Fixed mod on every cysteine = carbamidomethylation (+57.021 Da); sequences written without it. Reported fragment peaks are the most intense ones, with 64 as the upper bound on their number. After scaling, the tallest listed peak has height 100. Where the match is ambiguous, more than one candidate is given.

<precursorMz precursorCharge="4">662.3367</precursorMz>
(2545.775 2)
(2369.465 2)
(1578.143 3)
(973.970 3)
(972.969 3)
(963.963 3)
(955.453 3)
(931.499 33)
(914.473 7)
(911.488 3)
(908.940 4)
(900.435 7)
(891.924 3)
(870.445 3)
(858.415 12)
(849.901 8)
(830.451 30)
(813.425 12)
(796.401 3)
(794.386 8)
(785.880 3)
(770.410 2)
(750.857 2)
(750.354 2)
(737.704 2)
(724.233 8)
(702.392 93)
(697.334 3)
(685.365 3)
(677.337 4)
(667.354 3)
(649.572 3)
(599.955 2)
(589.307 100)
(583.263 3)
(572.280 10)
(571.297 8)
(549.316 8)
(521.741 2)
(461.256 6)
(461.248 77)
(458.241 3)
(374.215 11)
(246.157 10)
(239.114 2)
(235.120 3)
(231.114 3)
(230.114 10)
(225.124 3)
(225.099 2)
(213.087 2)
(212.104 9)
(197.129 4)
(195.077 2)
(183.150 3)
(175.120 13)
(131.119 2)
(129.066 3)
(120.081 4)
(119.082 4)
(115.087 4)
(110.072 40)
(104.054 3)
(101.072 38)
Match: QFTSHLVTRPSDM[Oxidation]AQTQLQSQAR, 65% or QTFSHLVTRPSDM[Oxidation]AQTQLQSQAR, 30%
Precursor neutral mass: 2645.318 Da
Peak labels, assuming the first:
m/z 589.31: y5+
m/z 702.39: y6+
m/z 461.25: y4+
m/z 110.07: immonium H
m/z 101.07: a1+
m/z 931.50: y8+
m/z 830.45: y7+
m/z 175.12: y1+
m/z 858.42: b15++
m/z 813.43: b7+
m/z 374.22: y3+
m/z 572.28: y5-NH3+
m/z 230.11: QT internal
m/z 246.16: y2+
m/z 212.10: QT-H2O internal
m/z 794.39: b14++
m/z 849.90: b15-NH3++
m/z 571.30: y5-H2O+
m/z 914.47: b8+
m/z 908.94: b16++
m/z 120.08: immonium F
m/z 972.97: b17++
m/z 697.33: b6-NH3+
m/z 685.37: y6-NH3+
m/z 583.26: b5-H2O+
m/z 963.96: b17-H2O++
m/z 785.88: b14-NH3++
m/z 104.05: immonium M
m/z 796.40: b7-NH3+
m/z 750.86: b13-NH3++ isotope
m/z 225.10: SH internal
m/z 750.35: b13-NH3++

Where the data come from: Source species: Homo sapiens. Conditions of this sample: strain: U2OS; material: cells; method: Q Exactive HF; fraction: F3. Proteins were digested with trypsin. Fragmented using HCD.